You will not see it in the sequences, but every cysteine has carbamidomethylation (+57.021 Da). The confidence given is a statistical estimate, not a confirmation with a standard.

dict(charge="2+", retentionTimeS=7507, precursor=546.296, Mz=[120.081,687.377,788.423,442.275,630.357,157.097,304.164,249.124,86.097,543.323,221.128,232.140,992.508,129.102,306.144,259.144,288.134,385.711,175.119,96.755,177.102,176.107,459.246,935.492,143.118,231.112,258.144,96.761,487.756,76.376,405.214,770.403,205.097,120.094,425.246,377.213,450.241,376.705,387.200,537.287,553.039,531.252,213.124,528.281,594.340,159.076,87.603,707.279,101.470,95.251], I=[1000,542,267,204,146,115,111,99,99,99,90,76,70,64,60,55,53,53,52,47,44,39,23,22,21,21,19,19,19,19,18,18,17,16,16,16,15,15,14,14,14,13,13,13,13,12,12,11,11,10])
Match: VGFTGSTPIGR
Confidence: 0.99
Calculated monoisotopic mass: 1090.5771 Da | Explained intensity: 90% | Cleavages seen: 9 of 10 | Protein match: 10-formyltetrahydrofolate dehydrogenase (TRIADDRAFT_37496, B3RUH8) | Residues: 664-674 | Neutral mass: 1090.577 Da | Order taken from the database: P8-I9
Interpreted peaks: 86.10 is Imm-L/I, 120.08 is Imm-F, 129.10 is a_2, 157.10 is b_2, 159.08 is TG internal, 175.12 is y_1, 177.10 is GF-CO internal, 205.10 is GF internal, 221.13 is FT-CO internal, 231.11 is FT-H2O internal, 232.14 is y_2, 249.12 is FT internal, 288.13 is GFT-H2O internal, 304.16 is b_3, 306.14 is GFT internal, 385.71 is y_8-H2O^2, 387.20 is b_4-H2O, 405.21 is b_4, 425.25 is y_4-NH3, 442.28 is y_4, 459.25 is y_9-H2O^2, 487.76 is y_10-H2O^2, 531.25 is b_6-H2O, 537.29 is precursor-H2O^2, 543.32 is y_5, 630.36 is y_6, 687.38 is y_7, 788.42 is y_8, 935.49 is y_9, 992.51 is y_10

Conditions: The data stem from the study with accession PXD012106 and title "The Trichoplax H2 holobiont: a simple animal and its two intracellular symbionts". Material from Trichoplax sp. H2 was analysed. Sample conditions: material: whole animals. Enzymatic digestion was performed using trypsin. Fragment spectra were generated by HCD and measured on Q Exactive.